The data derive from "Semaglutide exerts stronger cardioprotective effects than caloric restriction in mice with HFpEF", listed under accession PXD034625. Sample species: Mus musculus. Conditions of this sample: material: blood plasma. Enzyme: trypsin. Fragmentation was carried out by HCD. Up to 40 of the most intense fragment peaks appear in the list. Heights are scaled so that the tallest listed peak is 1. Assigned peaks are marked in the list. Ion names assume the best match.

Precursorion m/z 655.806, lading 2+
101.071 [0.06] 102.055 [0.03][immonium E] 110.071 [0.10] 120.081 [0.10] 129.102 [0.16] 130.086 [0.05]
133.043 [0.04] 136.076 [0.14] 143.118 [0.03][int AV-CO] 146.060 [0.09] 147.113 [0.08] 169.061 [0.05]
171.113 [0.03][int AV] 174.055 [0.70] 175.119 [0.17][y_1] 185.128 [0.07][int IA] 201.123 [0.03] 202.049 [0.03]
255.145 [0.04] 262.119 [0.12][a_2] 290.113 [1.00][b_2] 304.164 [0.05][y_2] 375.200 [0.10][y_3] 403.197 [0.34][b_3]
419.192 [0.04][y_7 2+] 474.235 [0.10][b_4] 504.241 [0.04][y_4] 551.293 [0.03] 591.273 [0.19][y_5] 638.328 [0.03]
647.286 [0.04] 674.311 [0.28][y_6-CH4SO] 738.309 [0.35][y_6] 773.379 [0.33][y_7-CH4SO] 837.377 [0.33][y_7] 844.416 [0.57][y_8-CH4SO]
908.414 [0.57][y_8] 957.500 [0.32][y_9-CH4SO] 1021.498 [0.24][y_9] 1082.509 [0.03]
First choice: AW(diox)IAVM(ox)SEAER [very likely, 90%]
Mods: dioxidation on W2 and oxidation on M6
Intensity explained: 75%
Bond coverage: 9 of 10
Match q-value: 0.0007
Source protein: Protein kinase C and casein kinase substrate in neurons protein 2 (Pacsin2, Q9WVE8)
Position in protein: 82-92
Organism: Mus musculus
Observed mass: 1309.597 Da